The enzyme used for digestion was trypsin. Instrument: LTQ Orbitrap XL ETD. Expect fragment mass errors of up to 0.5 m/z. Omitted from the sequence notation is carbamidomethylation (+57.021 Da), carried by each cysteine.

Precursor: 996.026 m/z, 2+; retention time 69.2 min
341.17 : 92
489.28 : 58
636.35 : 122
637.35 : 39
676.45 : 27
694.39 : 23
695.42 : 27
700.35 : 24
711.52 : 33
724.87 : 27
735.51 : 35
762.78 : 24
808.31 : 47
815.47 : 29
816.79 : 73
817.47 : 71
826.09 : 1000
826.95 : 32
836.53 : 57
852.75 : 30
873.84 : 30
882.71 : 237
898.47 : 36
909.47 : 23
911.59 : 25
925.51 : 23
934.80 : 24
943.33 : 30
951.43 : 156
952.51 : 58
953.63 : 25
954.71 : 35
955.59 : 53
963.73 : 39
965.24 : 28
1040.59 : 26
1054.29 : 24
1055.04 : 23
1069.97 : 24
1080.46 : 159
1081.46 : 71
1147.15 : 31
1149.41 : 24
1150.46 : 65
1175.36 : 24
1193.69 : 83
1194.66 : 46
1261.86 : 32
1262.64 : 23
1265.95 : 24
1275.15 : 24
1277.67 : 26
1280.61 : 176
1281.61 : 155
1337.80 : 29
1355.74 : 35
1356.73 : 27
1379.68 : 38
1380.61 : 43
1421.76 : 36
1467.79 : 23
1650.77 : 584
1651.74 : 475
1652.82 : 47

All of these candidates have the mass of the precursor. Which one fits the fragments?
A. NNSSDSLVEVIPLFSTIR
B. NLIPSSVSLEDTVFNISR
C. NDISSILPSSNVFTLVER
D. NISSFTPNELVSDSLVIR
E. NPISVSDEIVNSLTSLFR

Best fit: B
Matched b and y ions by option: 3 for A, 17 for B, 0 for C, 1 for D and 3 for E.

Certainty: almost certain, 99%
Annotated peaks: 489.28 = y(4), 636.35 = y(5), 735.51 = y(6), 836.53 = y(7), 951.43 = y(8), 1080.46 = y(9), 1193.69 = y(10), 1280.61 = y(11), 1379.68 = y(12), 1650.77 = y(15), 826.09 = y(15)²⁺, 882.71 = y(16)²⁺, 341.17 = b(3), 911.59 = b(9), 1040.59 = b(10), 1355.74 = b(13), 694.39 = b(7)-NH3, 1337.80 = b(13)-H2O, 637.35 = y(5) isotope, 952.51 = y(8) isotope, 1081.46 = y(9) isotope, 1194.66 = y(10) isotope, 1281.61 = y(11) isotope, 1356.73 = b(13) isotope, 1651.74 = y(15) isotope